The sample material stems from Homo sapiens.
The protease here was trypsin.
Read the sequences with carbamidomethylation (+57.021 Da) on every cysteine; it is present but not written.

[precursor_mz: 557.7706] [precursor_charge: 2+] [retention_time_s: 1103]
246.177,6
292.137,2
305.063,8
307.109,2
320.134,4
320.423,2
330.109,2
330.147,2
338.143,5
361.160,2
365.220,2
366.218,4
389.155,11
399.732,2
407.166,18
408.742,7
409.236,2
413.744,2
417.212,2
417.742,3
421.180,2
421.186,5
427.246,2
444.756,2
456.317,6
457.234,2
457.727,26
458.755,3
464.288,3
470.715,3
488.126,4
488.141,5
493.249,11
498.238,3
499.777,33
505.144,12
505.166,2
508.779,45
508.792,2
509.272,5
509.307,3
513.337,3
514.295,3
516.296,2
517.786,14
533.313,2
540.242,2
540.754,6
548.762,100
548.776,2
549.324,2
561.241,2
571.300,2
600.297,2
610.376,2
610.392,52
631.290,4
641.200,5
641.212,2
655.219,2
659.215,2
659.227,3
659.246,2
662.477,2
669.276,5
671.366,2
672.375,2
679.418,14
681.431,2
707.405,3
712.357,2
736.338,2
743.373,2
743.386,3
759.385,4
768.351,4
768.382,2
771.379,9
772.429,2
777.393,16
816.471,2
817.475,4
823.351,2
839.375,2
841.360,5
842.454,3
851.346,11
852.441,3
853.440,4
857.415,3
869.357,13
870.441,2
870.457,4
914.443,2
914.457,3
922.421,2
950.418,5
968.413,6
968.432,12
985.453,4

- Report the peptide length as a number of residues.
  10 residues long.

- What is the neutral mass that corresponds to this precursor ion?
  1113.527 Da, from (m/z − 1.00728) × 2.

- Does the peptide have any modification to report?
  Yes, the following: phosphorylation on S4.

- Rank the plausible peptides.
  EAHS[Phospho]PGPLVK, firm, 99%

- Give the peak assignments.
  246.177 y2 | 305.063 internal-HS[Phospho] | 320.134 b3-H2O | 330.109 b6++ | 338.143 b3 | 365.220 internal-PGPL | 407.166 b4-H3PO4 | 408.742 y8-H3PO4++ | 456.317 y4 | 457.727 y8++ | 464.288 internal-PGPLV | 493.249 y9++ | 505.144 b4 | 508.779 p-H3PO4++ | 513.337 y5 | 548.762 p-H2O++ | 561.241 b6-H3PO4 | 610.392 y6 | 641.212 b6-H2O | 659.215 b6 | 679.418 y7-H3PO4 | 759.385 y7-H2O | 771.379 b8-H3PO4 | 777.393 y7 | 816.471 y8-H3PO4 | 841.360 a8 | 851.346 b8-H2O | 869.357 b8 | 870.441 b9-H3PO4 | 914.443 y8 | 950.418 b9-H2O | 968.432 b9

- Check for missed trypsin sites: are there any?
  None present.

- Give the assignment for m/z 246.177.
  m/z 246.177 is y2: the last 2 residues (VK), charge 1+.